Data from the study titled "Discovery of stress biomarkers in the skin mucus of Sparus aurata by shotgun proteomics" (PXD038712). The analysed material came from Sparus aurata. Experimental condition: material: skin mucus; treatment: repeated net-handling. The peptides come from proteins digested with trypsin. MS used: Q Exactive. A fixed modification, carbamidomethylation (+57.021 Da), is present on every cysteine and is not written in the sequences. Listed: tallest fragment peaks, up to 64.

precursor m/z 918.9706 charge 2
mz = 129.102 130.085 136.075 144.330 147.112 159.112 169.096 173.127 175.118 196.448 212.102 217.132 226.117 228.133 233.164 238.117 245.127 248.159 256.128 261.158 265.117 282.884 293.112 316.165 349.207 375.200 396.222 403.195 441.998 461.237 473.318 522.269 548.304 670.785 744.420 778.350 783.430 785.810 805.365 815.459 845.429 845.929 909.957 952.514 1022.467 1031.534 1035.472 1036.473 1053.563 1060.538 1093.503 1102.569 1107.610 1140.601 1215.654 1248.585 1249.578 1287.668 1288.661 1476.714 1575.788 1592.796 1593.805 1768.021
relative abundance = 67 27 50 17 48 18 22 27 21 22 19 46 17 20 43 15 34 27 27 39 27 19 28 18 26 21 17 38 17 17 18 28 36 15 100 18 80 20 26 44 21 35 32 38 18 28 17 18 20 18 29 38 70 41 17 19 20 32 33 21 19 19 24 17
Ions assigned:
- y1-H2O, 129.102
- y1-NH3, 130.085
- y1, 147.112
- internal PA, 169.096
- a2, 217.132
- internal PAS-H2O, 238.117
- b2, 245.127
- y2, 248.159
- internal PAS, 256.128
- b3, 316.165
- y3, 349.207
- a4, 375.200
- internal PVAQ, 396.222
- b4, 403.195
- y5, 548.304
- y7, 744.420
- y8, 815.459
- y16^2+, 845.429
- y16^2+ isotope, 845.929
- parent-H2O^2+, 909.957
- y9, 952.514
- b9, 1022.467
- y10, 1053.563
- b10, 1093.503
- y11, 1140.601
- y12, 1287.668
- y12 isotope, 1288.661
- y15-NH3, 1575.788
- y15, 1592.796
- y15 isotope, 1593.805
Best match: FPASFFSTHAPVAQTTK 99%
Theoretical neutral mass: 1835.9206 Da; Error: +3.3 ppm; Backbone bonds with an ion: 14 of 16; Precursor neutral mass: 1835.927 Da